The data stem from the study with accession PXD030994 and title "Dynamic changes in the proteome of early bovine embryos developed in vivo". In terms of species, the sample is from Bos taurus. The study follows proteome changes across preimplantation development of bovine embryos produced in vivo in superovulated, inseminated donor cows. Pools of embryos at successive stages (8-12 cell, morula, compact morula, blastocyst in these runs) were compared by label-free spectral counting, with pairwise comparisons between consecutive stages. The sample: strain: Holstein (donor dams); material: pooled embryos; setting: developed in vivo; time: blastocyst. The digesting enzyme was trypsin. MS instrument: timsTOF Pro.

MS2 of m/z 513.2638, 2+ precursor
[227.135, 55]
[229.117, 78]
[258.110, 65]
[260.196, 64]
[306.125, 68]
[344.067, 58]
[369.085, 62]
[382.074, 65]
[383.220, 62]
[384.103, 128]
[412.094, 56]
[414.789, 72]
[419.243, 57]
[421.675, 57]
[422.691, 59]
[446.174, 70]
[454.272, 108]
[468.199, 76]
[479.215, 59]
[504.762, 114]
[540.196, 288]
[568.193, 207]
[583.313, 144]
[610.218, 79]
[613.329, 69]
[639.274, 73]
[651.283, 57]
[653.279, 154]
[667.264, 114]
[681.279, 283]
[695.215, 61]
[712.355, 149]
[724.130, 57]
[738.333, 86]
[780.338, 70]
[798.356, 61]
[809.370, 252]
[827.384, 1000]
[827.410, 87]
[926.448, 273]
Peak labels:
260.196  y2
454.272  y4
583.313  y5
712.355  y6
827.384  y7
926.448  y8
809.370  y7-H2O
Likeliest peptide: VVDEEGHLK (near certain)
Chemical formula: C44H72N12O16
Theoretical neutral mass: 1024.5189 Da
Matched intensity: 40%
Bond coverage: 6 of 8
From protein: Leucine rich repeat containing 47 (LRRC47, A0AAA9TA93)
Location: 625-633
Protein's organism: Bos taurus
Measured neutral mass: 1024.513 Da
Stretches of unproven order: G6-H7, L8-K9